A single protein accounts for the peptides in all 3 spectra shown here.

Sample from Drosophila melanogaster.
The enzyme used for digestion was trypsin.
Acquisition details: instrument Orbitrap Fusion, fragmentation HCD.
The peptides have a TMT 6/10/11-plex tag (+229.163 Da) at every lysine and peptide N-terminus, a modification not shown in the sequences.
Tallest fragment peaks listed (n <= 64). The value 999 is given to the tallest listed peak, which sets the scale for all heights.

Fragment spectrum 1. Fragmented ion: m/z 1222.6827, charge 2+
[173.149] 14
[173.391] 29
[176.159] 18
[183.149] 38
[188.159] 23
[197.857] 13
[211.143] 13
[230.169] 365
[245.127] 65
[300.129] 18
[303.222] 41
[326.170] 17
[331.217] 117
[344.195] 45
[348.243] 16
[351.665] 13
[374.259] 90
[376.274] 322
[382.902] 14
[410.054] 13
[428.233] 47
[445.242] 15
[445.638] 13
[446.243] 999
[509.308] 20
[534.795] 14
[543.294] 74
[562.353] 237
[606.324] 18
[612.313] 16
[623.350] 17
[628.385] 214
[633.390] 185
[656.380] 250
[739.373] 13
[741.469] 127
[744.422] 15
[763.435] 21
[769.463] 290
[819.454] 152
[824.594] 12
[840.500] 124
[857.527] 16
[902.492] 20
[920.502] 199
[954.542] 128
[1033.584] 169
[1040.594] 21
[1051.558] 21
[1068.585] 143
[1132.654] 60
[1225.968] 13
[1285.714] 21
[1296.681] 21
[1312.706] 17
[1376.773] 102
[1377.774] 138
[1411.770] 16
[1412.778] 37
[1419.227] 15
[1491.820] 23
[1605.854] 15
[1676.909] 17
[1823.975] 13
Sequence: TDPILANNPFVLTGEAWK - 99%
Ions assigned:
[173.149] 14 (?)
[173.391] 29 (?)
[176.159] 18 (?)
[183.149] 38 (internal PI-CO)
[188.159] 23 (?)
[197.857] 13 (?)
[211.143] 13 (internal PI)
[230.169] 365 (whole tag)
[245.127] 65 (internal PF)
[300.129] 18 (internal ANN)
[303.222] 41 (a1)
[326.170] 17 (internal DPI)
[331.217] 117 (b1)
[344.195] 45 (internal PFV)
[348.243] 16 (?)
[351.665] 13 (?)
[374.259] 90 (?)
[376.274] 322 (y1)
[382.902] 14 (?)
[410.054] 13 (?)
[428.233] 47 (b2-H2O)
[445.242] 15 (?)
[445.638] 13 (?)
[446.243] 999 (b2)
[509.308] 20 (internal PILAN)
[534.795] 14 (?)
[543.294] 74 (b3)
[562.353] 237 (y2)
[606.324] 18 (?)
[612.313] 16 (?)
[623.350] 17 (internal PILANN)
[628.385] 214 (a4)
[633.390] 185 (y3)
[656.380] 250 (b4)
[739.373] 13 (?)
[741.469] 127 (a5)
[744.422] 15 (y4-H2O)
[763.435] 21 (?)
[769.463] 290 (b5)
[819.454] 152 (y5)
[824.594] 12 (?)
[840.500] 124 (b6)
[857.527] 16 (?)
[902.492] 20 (y6-H2O)
[920.502] 199 (y6)
[954.542] 128 (b7)
[1033.584] 169 (y7)
[1040.594] 21 (a8)
[1051.558] 21 (b8-NH3)
[1068.585] 143 (b8)
[1132.654] 60 (y8)
[1225.968] 13 (?)
[1285.714] 21 (?)
[1296.681] 21 (?)
[1312.706] 17 (b10)
[1376.773] 102 (y10)
[1377.774] 138 (y10 M+1)
[1411.770] 16 (b11)
[1412.778] 37 (?)
[1419.227] 15 (?)
[1491.820] 23 (?)
[1605.854] 15 (?)
[1676.909] 17 (?)
[1823.975] 13 (?)

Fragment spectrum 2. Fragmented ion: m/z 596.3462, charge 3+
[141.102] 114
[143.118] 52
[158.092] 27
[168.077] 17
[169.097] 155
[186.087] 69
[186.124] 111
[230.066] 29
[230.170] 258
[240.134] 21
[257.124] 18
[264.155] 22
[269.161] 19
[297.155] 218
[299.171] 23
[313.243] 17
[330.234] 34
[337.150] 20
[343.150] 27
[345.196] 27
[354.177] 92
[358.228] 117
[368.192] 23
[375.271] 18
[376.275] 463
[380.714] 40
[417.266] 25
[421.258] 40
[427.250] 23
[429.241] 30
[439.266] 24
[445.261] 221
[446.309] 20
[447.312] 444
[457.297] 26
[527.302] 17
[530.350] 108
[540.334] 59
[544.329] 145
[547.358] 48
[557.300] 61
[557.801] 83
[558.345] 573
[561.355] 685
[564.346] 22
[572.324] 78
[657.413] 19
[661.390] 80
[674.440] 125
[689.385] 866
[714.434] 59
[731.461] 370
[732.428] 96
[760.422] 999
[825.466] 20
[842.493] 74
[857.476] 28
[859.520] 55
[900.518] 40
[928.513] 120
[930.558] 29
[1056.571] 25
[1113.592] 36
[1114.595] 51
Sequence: QSLMAPAQGLNAK - 99%
Ions assigned:
[141.102] 114 (internal AP-CO)
[143.118] 52 (?)
[158.092] 27 (internal QG-CO)
[168.077] 17 (?)
[169.097] 155 (internal AP)
[186.087] 69 (internal QG)
[186.124] 111 (?)
[230.066] 29 (?)
[230.170] 258 (whole tag)
[240.134] 21 (internal APA)
[257.124] 18 (internal AQG)
[264.155] 22 (?)
[269.161] 19 (?)
[297.155] 218 (internal PAQ)
[299.171] 23 (internal QGL)
[313.243] 17 (?)
[330.234] 34 (a1)
[337.150] 20 (?)
[343.150] 27 (?)
[345.196] 27 (?)
[354.177] 92 (internal PAQG)
[358.228] 117 (b1)
[368.192] 23 (internal APAQ)
[375.271] 18 (?)
[376.275] 463 (y1)
[380.714] 40 (?)
[417.266] 25 (a2)
[421.258] 40 (?)
[427.250] 23 (b2-H2O)
[429.241] 30 (?)
[439.266] 24 (?)
[445.261] 221 (b2)
[446.309] 20 (?)
[447.312] 444 (y2)
[457.297] 26 (?)
[527.302] 17 (?)
[530.350] 108 (a3)
[540.334] 59 (b3-H2O)
[544.329] 145 (y3-NH3)
[547.358] 48 (?)
[557.300] 61 (?)
[557.801] 83 (?)
[558.345] 573 (b3)
[561.355] 685 (y3)
[564.346] 22 (?)
[572.324] 78 (?)
[657.413] 19 (y4-NH3)
[661.390] 80 (a4)
[674.440] 125 (y4)
[689.385] 866 (b4)
[714.434] 59 (y5-NH3)
[731.461] 370 (y5)
[732.428] 96 (a5)
[760.422] 999 (b5)
[825.466] 20 (?)
[842.493] 74 (y6-NH3)
[857.476] 28 (b6)
[859.520] 55 (y6)
[900.518] 40 (a7)
[928.513] 120 (b7)
[930.558] 29 (y7)
[1056.571] 25 (b8)
[1113.592] 36 (b9)
[1114.595] 51 (?)

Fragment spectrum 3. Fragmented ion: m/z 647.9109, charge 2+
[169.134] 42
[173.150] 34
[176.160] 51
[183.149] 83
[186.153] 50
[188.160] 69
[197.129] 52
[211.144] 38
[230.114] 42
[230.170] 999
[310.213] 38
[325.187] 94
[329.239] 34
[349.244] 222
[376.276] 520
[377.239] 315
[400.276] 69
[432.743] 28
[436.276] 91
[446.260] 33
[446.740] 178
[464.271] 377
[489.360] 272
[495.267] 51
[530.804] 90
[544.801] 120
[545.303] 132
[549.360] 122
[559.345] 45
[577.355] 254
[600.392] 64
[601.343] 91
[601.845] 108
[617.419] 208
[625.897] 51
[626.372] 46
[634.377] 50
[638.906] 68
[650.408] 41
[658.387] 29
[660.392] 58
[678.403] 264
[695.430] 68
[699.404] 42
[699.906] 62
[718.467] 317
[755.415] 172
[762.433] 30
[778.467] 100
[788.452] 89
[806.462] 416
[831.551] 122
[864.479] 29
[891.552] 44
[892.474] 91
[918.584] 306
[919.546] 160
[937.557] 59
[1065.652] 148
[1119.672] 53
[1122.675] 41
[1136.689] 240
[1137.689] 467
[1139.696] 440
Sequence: FSLTQIK - 99%
Ions assigned:
[169.134] 42 (?)
[173.150] 34 (?)
[176.160] 51 (?)
[183.149] 83 (?)
[186.153] 50 (?)
[188.160] 69 (?)
[197.129] 52 (?)
[211.144] 38 (?)
[230.114] 42 (internal TQ)
[230.170] 999 (whole tag)
[310.213] 38 (?)
[325.187] 94 (?)
[329.239] 34 (?)
[349.244] 222 (a1)
[376.276] 520 (y1)
[377.239] 315 (b1)
[400.276] 69 (?)
[432.743] 28 (?)
[436.276] 91 (a2)
[446.260] 33 (b2-H2O)
[446.740] 178 (?)
[464.271] 377 (b2)
[489.360] 272 (y2)
[495.267] 51 (?)
[530.804] 90 (?)
[544.801] 120 (?)
[545.303] 132 (?)
[549.360] 122 (a3)
[559.345] 45 (b3-H2O)
[577.355] 254 (b3)
[600.392] 64 (y3-NH3)
[601.343] 91 (?)
[601.845] 108 (?)
[617.419] 208 (y3)
[625.897] 51 (?)
[626.372] 46 (?)
[634.377] 50 (?)
[638.906] 68 (precursor-H2O(2+))
[650.408] 41 (a4)
[658.387] 29 (?)
[660.392] 58 (b4-H2O)
[678.403] 264 (b4)
[695.430] 68 (?)
[699.404] 42 (?)
[699.906] 62 (?)
[718.467] 317 (y4)
[755.415] 172 (?)
[762.433] 30 (?)
[778.467] 100 (a5)
[788.452] 89 (b5-H2O)
[806.462] 416 (b5)
[831.551] 122 (y5)
[864.479] 29 (?)
[891.552] 44 (a6)
[892.474] 91 (?)
[918.584] 306 (y6)
[919.546] 160 (b6)
[937.557] 59 (?)
[1065.652] 148 (?)
[1119.672] 53 (?)
[1122.675] 41 (?)
[1136.689] 240 (?)
[1137.689] 467 (?)
[1139.696] 440 (?)

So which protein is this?
Probable cytochrome P450 28d1 (Cyp28d1, Q9VMT5).

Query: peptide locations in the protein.
TDPILANNPFVLTGEAWK (116-133), QSLMAPAQGLNAK (169-181), FSLTQIK (451-457).

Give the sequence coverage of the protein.
Out of 502 residues, 38; that is 8%.